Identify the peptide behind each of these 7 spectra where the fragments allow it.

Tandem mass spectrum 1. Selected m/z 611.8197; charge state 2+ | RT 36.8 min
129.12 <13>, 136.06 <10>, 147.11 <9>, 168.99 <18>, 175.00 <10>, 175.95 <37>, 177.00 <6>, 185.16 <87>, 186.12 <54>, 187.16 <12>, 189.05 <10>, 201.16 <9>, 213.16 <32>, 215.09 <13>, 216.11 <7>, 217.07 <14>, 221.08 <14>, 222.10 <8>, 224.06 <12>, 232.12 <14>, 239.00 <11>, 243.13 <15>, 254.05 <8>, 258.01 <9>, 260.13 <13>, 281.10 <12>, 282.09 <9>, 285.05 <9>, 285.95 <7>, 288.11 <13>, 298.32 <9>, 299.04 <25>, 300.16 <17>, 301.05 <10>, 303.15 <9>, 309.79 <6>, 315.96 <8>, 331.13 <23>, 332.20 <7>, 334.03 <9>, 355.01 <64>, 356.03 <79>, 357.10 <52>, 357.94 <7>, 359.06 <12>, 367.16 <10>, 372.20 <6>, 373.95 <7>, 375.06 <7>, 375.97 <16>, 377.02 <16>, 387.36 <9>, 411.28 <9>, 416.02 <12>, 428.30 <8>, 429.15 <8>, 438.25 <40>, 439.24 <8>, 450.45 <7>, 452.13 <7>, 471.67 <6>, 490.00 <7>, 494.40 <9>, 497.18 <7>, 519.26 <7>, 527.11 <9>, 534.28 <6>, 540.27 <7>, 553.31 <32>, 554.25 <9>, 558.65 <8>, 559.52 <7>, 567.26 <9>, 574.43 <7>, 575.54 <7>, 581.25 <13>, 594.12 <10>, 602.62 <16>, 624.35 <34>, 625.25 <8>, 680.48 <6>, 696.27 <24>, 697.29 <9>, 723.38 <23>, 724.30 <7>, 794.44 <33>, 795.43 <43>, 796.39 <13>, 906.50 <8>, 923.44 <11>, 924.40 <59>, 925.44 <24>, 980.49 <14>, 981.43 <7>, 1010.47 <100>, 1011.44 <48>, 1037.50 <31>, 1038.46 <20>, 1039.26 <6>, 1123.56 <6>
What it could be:
#1 VISEAVAN[Deamidated]AGYK - 98%
Calculated mass: 1221.6241 Da | Measured neutral mass: 1221.625 Da
Fragment ions: 1010.47: y_10; 185.16: a_2; 1011.44: y_10 M+1; 438.25: y_4; 624.35: y_6; 794.44: y_8; 213.16: b_2; 553.31: y_5; 723.38: y_7; 300.16: b_3; 129.12: y_1-H2O; 581.25: b_6-H2O; 923.44: y_9; 136.06: imm(Y); 367.16: y_3; 411.28: b_4-H2O; 554.25: y_5 M+1; 147.11: y_1; 429.15: b_4; 439.24: y_4 M+1; 625.25: y_6 M+1; 906.50: y_9-NH3; 724.30: y_7 M+1; 1123.56: y_11

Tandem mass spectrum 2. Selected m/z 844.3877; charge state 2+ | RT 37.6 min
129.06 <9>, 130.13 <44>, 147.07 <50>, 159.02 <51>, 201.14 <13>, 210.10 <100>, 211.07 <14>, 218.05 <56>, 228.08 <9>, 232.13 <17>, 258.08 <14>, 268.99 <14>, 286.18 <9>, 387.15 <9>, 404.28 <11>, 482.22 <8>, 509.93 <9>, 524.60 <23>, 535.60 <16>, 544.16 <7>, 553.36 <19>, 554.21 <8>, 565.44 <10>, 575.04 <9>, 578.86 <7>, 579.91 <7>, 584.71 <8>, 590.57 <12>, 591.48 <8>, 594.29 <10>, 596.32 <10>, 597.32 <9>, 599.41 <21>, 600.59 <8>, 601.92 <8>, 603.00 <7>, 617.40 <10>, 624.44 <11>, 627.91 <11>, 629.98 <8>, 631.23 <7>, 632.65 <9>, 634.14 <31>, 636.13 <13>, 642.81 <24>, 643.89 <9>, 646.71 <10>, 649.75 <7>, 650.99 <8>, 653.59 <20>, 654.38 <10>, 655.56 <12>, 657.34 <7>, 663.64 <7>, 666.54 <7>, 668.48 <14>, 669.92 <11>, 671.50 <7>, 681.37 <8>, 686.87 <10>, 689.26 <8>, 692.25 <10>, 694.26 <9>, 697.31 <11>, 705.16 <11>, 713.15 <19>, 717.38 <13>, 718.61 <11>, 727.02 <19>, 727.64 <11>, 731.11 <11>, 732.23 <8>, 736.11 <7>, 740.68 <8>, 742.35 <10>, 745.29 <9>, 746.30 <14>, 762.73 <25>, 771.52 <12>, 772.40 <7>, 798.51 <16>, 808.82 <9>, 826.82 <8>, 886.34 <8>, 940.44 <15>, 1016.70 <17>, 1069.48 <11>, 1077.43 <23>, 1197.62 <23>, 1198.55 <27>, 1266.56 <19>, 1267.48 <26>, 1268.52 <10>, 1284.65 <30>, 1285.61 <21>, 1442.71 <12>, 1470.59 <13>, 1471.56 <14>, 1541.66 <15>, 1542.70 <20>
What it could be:
#1 ERPVATGNDEQSWAQ - 99%
Calculated mass: 1686.7598 Da | Measured neutral mass: 1686.761 Da
Fragment ions: 218.05: y_2; 159.02: imm(W); 147.07: y_1; 130.13: y_1-NH3; 1284.65: b_12; 1197.62: b_11; 1285.61: b_12 M+1; 1266.56: b_12-H2O; 553.36: b_5; 940.44: b_9; 1541.66: b_14; 1471.56: b_13 M+1; 201.14: y_2-NH3; 1470.59: b_13; 1442.71: a_13; 404.28: y_3; 1069.48: b_10; 654.38: b_6; 129.06: y_1-H2O; 286.18: b_2; 482.22: b_4; 554.21: b_5 M+1; 736.11: b_13++

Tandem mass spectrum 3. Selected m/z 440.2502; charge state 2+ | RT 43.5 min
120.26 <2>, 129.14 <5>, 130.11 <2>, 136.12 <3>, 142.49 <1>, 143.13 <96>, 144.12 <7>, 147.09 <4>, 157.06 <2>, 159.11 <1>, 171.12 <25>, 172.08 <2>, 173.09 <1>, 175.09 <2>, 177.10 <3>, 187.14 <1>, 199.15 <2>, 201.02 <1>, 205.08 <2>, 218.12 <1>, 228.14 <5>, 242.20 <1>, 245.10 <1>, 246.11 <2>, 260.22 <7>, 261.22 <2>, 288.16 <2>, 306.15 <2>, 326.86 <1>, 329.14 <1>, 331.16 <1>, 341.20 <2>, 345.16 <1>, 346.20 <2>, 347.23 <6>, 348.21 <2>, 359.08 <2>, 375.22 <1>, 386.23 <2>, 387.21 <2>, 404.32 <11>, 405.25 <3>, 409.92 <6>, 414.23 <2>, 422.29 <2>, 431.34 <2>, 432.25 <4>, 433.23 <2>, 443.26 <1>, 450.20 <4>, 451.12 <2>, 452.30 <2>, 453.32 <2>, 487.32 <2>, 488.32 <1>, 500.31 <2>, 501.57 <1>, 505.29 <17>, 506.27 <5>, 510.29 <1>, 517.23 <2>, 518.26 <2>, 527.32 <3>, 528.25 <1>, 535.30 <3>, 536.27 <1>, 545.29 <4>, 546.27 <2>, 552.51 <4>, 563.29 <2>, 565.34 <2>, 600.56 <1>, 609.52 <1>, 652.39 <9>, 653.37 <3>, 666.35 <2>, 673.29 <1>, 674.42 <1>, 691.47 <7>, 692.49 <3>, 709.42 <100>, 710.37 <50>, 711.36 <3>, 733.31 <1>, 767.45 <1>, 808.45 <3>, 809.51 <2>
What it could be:
#1 AVGFTGSLK - 99%
Calculated mass: 878.4862 Da | Measured neutral mass: 878.486 Da
Fragment ions: 709.42: y_7; 143.13: a_2; 710.37: y_7 M+1; 171.12: b_2; 505.29: y_5; 404.32: y_4; 652.39: y_6; 260.22: y_2; 691.47: y_7-H2O; 347.23: y_3; 228.14: b_3; 506.27: y_5 M+1; 129.14: y_1-H2O; 147.09: y_1; 405.25: y_4 M+1; 653.37: y_6 M+1; 692.49: y_7-H2O M+1; 808.45: y_8; 809.51: y_8 M+1

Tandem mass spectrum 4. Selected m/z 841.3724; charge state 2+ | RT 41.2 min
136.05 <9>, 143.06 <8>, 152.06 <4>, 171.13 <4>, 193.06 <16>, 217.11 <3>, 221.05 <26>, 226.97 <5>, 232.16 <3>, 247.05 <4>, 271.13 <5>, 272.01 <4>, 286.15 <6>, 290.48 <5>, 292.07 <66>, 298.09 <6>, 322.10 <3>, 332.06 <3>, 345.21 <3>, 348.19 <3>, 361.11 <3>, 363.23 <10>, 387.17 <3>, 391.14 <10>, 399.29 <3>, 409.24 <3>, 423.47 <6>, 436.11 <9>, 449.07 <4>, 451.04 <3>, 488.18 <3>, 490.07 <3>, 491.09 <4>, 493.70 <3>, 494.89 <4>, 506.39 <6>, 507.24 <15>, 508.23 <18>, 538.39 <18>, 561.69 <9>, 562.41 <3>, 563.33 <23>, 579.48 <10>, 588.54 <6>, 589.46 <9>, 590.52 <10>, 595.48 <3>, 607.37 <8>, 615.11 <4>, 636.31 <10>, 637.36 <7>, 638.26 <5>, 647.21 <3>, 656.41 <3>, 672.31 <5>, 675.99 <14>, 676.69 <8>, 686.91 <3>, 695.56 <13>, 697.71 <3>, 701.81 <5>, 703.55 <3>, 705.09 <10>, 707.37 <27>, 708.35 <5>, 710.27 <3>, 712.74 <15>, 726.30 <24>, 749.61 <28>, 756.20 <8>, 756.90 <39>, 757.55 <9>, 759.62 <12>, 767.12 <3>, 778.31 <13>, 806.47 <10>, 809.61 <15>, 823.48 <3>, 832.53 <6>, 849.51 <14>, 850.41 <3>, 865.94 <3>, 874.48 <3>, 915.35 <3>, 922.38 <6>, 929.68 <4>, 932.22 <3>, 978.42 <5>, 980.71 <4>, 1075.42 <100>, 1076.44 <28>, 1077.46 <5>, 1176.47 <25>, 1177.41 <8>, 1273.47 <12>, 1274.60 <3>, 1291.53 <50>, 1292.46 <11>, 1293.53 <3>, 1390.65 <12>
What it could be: unassigned
Measured neutral mass: 1680.730 Da

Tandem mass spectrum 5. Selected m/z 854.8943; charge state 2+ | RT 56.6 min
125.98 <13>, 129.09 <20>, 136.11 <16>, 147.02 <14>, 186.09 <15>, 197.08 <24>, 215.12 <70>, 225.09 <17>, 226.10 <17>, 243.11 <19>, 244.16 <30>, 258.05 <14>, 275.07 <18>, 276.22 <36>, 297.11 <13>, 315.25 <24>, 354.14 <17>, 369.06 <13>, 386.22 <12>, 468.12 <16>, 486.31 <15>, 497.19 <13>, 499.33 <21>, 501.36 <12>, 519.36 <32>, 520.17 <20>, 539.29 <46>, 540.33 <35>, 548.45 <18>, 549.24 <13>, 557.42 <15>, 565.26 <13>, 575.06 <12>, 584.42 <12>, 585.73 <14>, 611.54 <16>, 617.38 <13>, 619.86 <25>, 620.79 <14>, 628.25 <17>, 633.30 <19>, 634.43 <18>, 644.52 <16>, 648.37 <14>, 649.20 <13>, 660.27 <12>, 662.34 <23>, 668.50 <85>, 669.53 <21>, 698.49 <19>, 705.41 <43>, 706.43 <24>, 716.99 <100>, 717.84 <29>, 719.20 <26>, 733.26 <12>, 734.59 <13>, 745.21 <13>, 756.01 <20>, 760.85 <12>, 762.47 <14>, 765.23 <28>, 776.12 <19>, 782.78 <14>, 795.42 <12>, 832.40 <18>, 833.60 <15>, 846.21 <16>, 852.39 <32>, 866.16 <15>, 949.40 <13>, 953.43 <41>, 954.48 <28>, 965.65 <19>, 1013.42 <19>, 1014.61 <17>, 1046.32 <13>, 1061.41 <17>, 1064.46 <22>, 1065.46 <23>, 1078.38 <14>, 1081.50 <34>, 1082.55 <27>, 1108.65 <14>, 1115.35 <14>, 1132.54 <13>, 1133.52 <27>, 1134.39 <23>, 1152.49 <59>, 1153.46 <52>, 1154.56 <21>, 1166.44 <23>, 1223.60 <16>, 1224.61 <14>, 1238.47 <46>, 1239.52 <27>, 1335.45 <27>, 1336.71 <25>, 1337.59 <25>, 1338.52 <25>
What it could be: no peptide assigned
Measured neutral mass: 1707.774 Da

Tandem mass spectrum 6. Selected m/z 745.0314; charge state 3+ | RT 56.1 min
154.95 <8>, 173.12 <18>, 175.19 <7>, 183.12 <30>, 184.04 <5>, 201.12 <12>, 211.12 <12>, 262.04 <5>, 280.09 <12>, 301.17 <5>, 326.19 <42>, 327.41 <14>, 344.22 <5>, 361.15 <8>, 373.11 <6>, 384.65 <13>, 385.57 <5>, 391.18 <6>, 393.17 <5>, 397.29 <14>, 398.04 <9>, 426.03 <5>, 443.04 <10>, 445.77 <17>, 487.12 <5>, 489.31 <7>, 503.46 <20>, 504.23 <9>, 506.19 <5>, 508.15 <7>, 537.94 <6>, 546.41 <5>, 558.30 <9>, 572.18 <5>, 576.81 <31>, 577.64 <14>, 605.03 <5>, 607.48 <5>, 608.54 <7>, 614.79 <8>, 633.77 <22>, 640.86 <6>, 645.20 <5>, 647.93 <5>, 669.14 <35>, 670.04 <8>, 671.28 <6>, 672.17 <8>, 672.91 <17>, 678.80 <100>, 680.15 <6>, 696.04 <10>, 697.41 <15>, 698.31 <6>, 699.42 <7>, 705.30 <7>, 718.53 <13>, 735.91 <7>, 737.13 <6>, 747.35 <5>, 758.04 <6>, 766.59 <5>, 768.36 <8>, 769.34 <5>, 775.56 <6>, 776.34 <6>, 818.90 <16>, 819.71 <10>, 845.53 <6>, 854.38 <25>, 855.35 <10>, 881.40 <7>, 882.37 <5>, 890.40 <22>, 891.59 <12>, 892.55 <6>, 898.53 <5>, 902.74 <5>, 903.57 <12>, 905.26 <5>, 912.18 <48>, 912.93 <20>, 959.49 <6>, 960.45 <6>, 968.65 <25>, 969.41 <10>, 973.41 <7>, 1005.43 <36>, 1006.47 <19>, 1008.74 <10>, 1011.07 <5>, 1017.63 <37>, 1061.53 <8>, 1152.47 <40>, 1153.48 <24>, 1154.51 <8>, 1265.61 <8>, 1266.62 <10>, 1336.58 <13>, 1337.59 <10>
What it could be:
#1 EAPLDASNVAIFN[Deamidated]GETNKADR - 80%
#2 EAPLDASNVAIFNGETN[Deamidated]KADR - 15%
Too few site-determining ions to place the modification firmly.
Measured neutral mass: 2232.072 Da
Fragment ions (first sequence): 678.80: y_19+++; 912.18: y_17++; 1152.47: y_10; 1005.43: y_9; 669.14: y_12++; 576.81: y_10++; 183.12: b_2-H2O; 854.38: y_16++; 968.65: y_18++; 1153.48: y_10 M+1; 890.40: y_8; 633.77: y_11++; 503.46: y_9++; 1006.47: y_9 M+1; 173.12: a_2; 445.77: y_8++; 818.90: y_15++; 718.53: y_13++; 1336.58: y_12; 891.59: y_8 M+1; 201.12: b_2; 280.09: b_3-H2O; 1337.59: y_12 M+1; 361.15: y_3; 672.17: b_13++; 614.79: b_12++; 1265.61: y_11; 175.19: y_1; 489.31: y_4; 508.15: b_5-H2O; 775.56: y_14++; 393.17: b_4-H2O

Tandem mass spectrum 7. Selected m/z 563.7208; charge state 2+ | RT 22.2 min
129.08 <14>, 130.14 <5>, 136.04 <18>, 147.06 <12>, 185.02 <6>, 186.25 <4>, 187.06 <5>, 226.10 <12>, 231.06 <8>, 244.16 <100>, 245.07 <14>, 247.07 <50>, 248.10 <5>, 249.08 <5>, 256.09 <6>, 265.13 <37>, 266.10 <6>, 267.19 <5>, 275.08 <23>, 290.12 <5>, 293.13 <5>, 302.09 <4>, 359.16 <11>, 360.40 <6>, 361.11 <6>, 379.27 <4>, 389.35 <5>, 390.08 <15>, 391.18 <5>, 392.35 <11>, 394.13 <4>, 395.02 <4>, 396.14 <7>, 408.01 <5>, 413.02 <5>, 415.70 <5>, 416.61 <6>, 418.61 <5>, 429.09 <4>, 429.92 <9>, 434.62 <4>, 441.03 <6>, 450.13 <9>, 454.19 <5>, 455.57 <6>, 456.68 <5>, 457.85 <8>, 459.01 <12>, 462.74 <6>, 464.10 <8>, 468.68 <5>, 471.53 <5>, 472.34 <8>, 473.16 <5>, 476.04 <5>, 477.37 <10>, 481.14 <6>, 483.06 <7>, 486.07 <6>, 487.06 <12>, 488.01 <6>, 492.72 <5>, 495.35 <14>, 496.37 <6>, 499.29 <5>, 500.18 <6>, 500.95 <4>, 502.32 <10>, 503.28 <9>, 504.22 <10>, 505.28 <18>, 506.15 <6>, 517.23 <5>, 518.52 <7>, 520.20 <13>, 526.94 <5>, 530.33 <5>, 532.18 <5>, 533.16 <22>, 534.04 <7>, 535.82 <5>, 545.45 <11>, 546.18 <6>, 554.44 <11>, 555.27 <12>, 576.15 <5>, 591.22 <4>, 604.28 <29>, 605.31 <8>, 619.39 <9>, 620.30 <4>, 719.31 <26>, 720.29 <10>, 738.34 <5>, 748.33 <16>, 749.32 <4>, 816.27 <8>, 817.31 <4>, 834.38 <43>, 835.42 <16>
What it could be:
#1 EYDDAC[Propionamide]DPK - 75%
Measured neutral mass: 1125.427 Da
Fragment ions: 244.16: y_2; 834.38: y_7; 265.13: a_2; 604.28: y_5; 719.31: y_6; 275.08: b_2-H2O; 533.16: y_4; 136.04: imm(Y); 835.42: y_7 M+1; 390.08: b_3-H2O; 129.08: y_1-H2O; 147.06: y_1; 226.10: y_2-H2O; 359.16: y_3; 720.29: y_6 M+1; 605.31: y_5 M+1; 816.27: y_7-H2O; 534.04: y_4 M+1; 576.15: b_5-H2O; 391.18: b_3-H2O M+1; 293.13: b_2

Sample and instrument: Enzyme used for proteolysis: trypsin. The mass spectrometer used was Orbitrap Fusion, with HCD as the fragmentation method. Fragments were measured at unit resolution, so match them within 0.5 m/z.